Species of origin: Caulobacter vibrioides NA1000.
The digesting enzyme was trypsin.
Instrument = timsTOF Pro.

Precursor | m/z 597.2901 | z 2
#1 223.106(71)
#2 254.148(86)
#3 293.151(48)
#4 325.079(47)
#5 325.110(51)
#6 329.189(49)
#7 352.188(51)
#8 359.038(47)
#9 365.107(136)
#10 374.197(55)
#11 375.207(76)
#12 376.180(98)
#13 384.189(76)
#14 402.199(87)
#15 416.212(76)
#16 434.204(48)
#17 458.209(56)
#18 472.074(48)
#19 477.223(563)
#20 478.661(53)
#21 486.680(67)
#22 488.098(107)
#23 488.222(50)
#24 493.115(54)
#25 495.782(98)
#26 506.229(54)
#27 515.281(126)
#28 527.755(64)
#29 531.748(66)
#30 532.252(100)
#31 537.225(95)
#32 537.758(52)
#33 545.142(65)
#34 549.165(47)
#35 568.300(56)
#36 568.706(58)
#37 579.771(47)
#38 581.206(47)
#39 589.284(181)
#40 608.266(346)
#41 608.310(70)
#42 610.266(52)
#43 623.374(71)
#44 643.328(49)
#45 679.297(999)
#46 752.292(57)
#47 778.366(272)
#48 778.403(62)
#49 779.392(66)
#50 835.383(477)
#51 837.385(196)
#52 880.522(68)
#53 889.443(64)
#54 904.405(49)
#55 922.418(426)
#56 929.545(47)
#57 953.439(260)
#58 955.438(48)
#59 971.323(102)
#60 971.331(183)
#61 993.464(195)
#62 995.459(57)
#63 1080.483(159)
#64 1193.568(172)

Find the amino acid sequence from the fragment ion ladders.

Precursor at m/z 597.2901 and 2+, hence neutral mass 1192.566 Da.

y series read C-terminus first; origin at water plus a proton (19.018):
y(n) 537.225: +518.207 = a gap that this step does not resolve
y(n) 608.266: +71.041 = A
y(n) 679.297: +71.031 = A
y(n) 778.366: +99.069 = V
y(n) 835.383: +57.017 = G
y(n) 922.418: +87.035 = S
y(n) 993.464: +71.046 = A
y(n) 1080.483: +87.019 = S
MH+ exceeds the last y ion by 113.09, corresponding to L/I

b series read N-terminus first; origin at a proton (1.007):
b(n) 416.212: +415.205 = a gap that this step does not resolve
b(n) 515.281: +99.069 = V

Result: LSASGVAA<518.207>, incomplete where a mass is shown. Leu and Ile weigh the same, so both are written L.

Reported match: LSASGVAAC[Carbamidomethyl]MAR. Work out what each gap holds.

518.207: C[Carbamidomethyl]MAR, 518.209 by calculation
Whole peptide: calculated 1192.569 Da, measured 1192.566.

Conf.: firm
Fragment assignments: 679.30 is y6; 835.38 is y8; 922.42 is y9; 608.27 is y5; 778.37 is y7; 993.46 is y10; 1193.57 is precursor; 1080.48 is y11; 515.28 is b6; 537.23 is y4; 254.15 is b3-H2O; 416.21 is b5; 531.75 is y11-H2O^2+; 568.30 is b7-H2O; 488.22 is y10-H2O^2+; 904.41 is y9-H2O